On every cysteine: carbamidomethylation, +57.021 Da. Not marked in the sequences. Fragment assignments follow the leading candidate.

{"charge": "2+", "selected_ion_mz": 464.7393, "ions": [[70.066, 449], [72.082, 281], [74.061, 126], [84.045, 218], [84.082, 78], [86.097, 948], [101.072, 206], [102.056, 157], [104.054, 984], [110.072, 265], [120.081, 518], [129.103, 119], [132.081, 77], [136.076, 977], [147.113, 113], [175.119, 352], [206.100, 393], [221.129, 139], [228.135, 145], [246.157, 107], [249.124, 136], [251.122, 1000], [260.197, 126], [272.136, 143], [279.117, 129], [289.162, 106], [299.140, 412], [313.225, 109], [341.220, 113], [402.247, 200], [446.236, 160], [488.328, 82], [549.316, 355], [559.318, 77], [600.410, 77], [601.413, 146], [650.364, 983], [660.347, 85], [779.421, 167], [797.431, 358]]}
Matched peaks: y1+ +R at 175.119, y2+ +N at 289.162, y3+ +I at 402.247, y4+ +F at 549.316, y5+ +T at 650.364, y6+ +F at 797.431, b2+ +MF at 279.117, y2-NH3+ at 272.136, y6-H2O+ at 779.421, a2+ at 251.122, int. FT-CO at 221.129, int. IN at 228.135, int. FT at 249.124, immonium T at 74.061, immonium L/I at 86.097, immonium M at 104.054, immonium F at 120.081
Proposed peptides: {"MFTFINR": 0.99}
Precursor mass error: +0.4 ppm
Matched intensity: 58%
Backbone bonds with an ion: 6 of 6
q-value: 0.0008
From protein: Long-chain-fatty-acid--CoA ligase (lcfB1, A0ABY3YSN3)
Species: Streptomyces rimosus
Precursor neutral mass: 927.464 Da
Specificity: one end was not made by the enzyme
Order not fixed by the main ion series: none

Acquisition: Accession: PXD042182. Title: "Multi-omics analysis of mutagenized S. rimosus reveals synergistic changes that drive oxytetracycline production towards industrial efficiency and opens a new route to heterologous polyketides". Sample from Streptomyces rimosus subsp. rimosus. The sample: material: cells. Protein digestion was performed with trypsin. Acquisition instrument: Q Exactive HF. These are deconvoluted peaks, so an ion of higher charge, the precursor included, can appear at its 1+ m/z.